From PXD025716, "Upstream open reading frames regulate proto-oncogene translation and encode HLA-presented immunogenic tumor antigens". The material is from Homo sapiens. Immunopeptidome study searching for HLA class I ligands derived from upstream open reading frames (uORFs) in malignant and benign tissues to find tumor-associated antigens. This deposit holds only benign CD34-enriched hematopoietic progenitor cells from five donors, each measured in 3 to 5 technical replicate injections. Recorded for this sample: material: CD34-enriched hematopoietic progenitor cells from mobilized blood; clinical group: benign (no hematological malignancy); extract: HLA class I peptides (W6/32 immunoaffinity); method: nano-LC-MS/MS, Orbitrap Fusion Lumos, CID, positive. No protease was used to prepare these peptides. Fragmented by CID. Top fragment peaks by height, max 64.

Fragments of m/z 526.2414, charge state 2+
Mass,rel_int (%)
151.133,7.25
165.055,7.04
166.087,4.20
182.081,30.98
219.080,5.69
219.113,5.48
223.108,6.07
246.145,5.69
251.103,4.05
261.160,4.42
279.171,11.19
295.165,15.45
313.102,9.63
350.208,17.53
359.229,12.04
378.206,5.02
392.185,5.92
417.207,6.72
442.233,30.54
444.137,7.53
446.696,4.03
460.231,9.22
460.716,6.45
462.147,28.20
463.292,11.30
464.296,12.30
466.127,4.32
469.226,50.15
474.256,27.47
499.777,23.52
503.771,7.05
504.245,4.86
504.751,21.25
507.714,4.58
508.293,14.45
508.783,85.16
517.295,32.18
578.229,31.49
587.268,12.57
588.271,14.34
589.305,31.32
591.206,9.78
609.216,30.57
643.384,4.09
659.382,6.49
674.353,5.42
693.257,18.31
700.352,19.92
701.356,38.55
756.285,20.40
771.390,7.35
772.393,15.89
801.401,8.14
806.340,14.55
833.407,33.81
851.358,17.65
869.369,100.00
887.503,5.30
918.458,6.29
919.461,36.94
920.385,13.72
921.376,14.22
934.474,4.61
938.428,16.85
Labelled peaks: 246.145 y(2) +NL, 359.229 y(3) +L, 474.256 y(4) +D, 833.407 y(7) +PDF, 219.080 b(2) +SM, 578.229 b(5) +PDF, 693.257 b(6) +D, 806.340 b(7) +L, 920.385 b(8) +N
Assignment: SMPDFDLNL
Confidence in the match: fairly high
Not ruled out: n/a
Elemental formula: C46H70N10O16S | Error: -0.9 ppm | Cleavages seen: 5 of 8 | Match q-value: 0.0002 | Protein's organism: Homo sapiens | Precursor neutral mass: 1050.468 Da
Probable co-eluting peptide: DSDGSFFLY, 2+, precursor 525.72. Ions: 182.081 y(1), 295.165 y(2), 442.233 y(3), 462.147 b(5), 589.305 y(4), 609.216 b(6), 756.285 b(7), 869.369 b(8)